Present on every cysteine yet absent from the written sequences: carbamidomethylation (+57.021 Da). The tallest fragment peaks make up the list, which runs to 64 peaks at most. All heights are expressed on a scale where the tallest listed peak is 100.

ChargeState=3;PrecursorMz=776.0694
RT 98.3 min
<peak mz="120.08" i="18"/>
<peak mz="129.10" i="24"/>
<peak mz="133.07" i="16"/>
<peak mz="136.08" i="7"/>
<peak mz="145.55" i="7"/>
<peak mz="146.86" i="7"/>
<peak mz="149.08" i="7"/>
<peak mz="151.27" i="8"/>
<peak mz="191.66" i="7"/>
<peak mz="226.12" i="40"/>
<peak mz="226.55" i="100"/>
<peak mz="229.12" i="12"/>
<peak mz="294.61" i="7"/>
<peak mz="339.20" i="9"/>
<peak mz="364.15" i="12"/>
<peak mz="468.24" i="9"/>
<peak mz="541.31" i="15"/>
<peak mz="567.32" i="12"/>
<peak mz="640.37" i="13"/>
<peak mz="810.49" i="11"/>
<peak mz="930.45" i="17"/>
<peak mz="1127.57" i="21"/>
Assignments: 541.31 [y5], 640.37 [y6 +V], 810.49 [y8 +GI], 1127.57 [y11 +DSD], 129.10 [a2], 339.20 [PQI internal], 364.15 [TFD internal], 468.24 [PQIE internal], 567.32 [PQIEV internal], 120.08 [F immonium]
Candidates:
* GVPQIEVTFDIDSDGIVHVSAK - 0.60
Observed mass: 2325.186 Da

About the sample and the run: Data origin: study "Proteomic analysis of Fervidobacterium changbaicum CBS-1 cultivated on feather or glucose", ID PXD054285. The material is from Fervidobacterium changbaicum. Conditions of this sample: strain: CBS-1; genome: CP026721. Enzyme used for proteolysis: trypsin. The instrument in this experiment was Orbitrap Exploris 480.